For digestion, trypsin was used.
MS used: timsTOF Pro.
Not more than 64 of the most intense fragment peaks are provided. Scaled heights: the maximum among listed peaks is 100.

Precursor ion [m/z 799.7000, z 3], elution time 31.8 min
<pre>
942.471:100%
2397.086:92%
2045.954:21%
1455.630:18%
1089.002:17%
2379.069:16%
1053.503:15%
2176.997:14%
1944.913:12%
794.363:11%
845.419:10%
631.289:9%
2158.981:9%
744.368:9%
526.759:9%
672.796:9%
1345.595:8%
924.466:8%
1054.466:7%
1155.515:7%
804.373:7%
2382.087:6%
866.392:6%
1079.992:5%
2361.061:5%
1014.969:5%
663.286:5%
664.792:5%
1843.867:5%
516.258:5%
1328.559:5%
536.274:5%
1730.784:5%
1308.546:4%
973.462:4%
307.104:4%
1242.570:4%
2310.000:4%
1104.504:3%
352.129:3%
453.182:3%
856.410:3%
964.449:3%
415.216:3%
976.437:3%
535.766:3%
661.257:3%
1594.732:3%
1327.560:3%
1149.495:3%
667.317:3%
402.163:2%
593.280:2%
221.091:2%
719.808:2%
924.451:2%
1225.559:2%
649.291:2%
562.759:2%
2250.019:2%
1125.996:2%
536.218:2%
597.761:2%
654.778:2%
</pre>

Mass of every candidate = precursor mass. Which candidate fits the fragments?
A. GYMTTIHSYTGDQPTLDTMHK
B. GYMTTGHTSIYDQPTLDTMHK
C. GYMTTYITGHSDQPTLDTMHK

GYMTTIHSYTGDQPTLDTMHK, choice A. Matched ions (b and y): 25 for A, 19 for B and 19 for C.

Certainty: 0.99
Peak annotations:
415.216,y3
516.258,y4
631.289,y5
744.368,y6
845.419,y7
942.471,y8
535.766,y9^2
593.280,y10^2
1242.570,y11
1730.784,y15
1843.867,y16
1944.913,y17
2045.954,y18
2176.997,y19
1089.002,y19^2
221.091,b2
352.129,b3
453.182,b4
667.317,b6
804.373,b7
1054.466,b9
1155.515,b10
1327.560,b12
1455.630,b13
1125.996,b20^2
924.466,y8-H2O
1053.503,y9-NH3
526.759,y9-H2O^2
1225.559,y11-NH3
964.449,y17-NH3^2
1014.969,y18-NH3^2
2158.981,y19-H2O
1079.992,y19-H2O^2
536.218,b5-H2O
649.291,b6-H2O
597.761,b11-H2O^2
719.808,b13-NH3^2
2397.086,precursor
402.163,TGDQ internal